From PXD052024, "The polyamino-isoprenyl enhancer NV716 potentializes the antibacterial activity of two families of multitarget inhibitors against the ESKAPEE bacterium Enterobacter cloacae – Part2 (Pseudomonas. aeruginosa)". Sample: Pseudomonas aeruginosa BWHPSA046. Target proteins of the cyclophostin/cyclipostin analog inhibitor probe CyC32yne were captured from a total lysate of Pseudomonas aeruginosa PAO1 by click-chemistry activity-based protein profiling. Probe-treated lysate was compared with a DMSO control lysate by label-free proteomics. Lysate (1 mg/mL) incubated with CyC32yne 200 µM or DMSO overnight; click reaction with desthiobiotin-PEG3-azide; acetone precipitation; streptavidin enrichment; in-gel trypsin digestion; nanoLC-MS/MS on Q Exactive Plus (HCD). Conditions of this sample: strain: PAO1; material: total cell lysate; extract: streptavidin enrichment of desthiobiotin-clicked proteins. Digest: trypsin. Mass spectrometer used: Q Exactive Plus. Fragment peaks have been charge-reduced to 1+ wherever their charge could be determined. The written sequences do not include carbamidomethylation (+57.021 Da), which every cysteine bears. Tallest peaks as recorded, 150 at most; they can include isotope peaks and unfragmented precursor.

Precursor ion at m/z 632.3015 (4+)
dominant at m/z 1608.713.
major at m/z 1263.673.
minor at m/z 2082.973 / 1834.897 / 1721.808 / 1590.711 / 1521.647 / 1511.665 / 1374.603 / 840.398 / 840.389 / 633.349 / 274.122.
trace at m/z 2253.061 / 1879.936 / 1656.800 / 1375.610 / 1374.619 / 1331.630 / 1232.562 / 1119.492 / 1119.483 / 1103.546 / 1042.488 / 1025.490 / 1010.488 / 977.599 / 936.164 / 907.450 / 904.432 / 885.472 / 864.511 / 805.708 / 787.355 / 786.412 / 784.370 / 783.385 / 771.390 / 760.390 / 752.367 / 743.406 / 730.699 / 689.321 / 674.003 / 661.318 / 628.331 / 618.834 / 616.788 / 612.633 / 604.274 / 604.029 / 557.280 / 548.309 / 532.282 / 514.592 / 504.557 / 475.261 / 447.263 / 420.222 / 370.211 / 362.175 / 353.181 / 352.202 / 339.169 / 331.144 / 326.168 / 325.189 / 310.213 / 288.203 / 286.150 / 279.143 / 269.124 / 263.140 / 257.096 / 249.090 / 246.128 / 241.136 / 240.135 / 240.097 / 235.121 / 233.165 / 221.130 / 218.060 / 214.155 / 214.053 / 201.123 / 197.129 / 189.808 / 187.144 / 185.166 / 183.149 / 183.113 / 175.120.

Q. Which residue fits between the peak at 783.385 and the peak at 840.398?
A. Taking the difference yields 57.013, in agreement with glycine (G), residue mass 57.021.

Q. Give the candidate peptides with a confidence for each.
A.
  LCGLTM[Oxidation]LLPHGYEGQGPEHSSAR [99%]

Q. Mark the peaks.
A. y1 +R at 175.120, y4 +SSA at 420.222, y5 +H at 557.280, y5^2+ at 279.143, y7 +PE at 783.385, y8 +G at 840.398, y10 +GQ at 1025.490, y13 +GYE at 1374.603, y14 +H at 1511.665, y14^3+ at 504.557, y15 +P at 1608.713, y16 +L at 1721.808, y17 +L at 1834.897, y18^3+ +M[Oxidation] at 661.318, y19 +T at 2082.973, y21 +GL at 2253.061, y22^4+ +C at 604.029, b2 +LC at 274.122, b3 +G at 331.144, y15-18 at 1590.711, a2 at 246.128, internal-CG at 218.060, internal-PH at 235.121, internal-TM[Oxidation] at 249.090, internal-LTM[Oxidation] at 362.175, internal-LTM[Oxidation]L at 475.261, y22^4+ isotope at 604.274, y13 isotope at 1375.610